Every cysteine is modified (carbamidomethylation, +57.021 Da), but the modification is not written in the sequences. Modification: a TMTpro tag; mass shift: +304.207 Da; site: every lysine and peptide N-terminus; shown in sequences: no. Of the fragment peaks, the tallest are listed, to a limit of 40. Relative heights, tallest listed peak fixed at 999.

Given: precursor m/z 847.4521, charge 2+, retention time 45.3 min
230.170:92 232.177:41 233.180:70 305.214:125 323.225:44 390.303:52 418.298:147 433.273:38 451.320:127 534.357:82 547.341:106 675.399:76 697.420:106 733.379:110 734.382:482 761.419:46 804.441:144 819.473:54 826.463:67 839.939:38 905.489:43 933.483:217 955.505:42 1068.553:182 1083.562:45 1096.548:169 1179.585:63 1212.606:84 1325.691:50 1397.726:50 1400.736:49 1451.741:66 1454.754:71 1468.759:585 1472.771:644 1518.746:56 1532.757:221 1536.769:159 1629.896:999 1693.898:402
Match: LEQEEYM(+15.99)K
Reliability: almost certain, 99%
PTMs: oxidation on M7
Elemental formula: C62[13C]14H122N12[15N]4O24S
Monoisotopic mass: 1692.8890 Da
Precursor error: +0.4 ppm
Intensity explained: 37%
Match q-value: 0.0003
Measured neutral mass: 1692.890 Da
Order not fixed by the main ion series: none
Peaks accounted for:
230.170 92 unassigned
232.177 41 unassigned
233.180 70 unassigned
305.214 125 whole tag
323.225 44 unassigned
390.303 52 a1
418.298 147 b1
433.273 38 unassigned
451.320 127 y1
534.357 82 y2-CH4SO
547.341 106 b2
675.399 76 b3
697.420 106 y3-CH4SO
733.379 110 unassigned
734.382 482 unassigned
761.419 46 y3
804.441 144 b4
819.473 54 unassigned
826.463 67 y4-CH4SO
839.939 38 unassigned
905.489 43 a5
933.483 217 b5
955.505 42 y5-CH4SO
1068.553 182 a6
1083.562 45 y6-CH4SO
1096.548 169 b6
1179.585 63 b7-CH4SO
1212.606 84 y7-CH4SO
1325.691 50 unassigned
1397.726 50 unassigned
1400.736 49 unassigned
1451.741 66 unassigned
1454.754 71 unassigned
1468.759 585 unassigned
1472.771 644 unassigned
1518.746 56 unassigned
1532.757 221 unassigned
1536.769 159 unassigned
1629.896 999 unassigned
1693.898 402 parent

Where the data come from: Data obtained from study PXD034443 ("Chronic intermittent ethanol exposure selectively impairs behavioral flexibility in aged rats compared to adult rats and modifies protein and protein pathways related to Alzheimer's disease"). The sample is from Rattus norvegicus. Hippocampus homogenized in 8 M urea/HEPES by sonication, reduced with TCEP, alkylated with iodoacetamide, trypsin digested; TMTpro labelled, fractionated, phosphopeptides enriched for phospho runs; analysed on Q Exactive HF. The sample: material: hippocampus; time: aged (70 weeks old at start); tmt mix: ethanol gavage and water gavage rats; fraction: 18. The proteins underwent trypsin digestion. The peptides were measured on Q Exactive HF.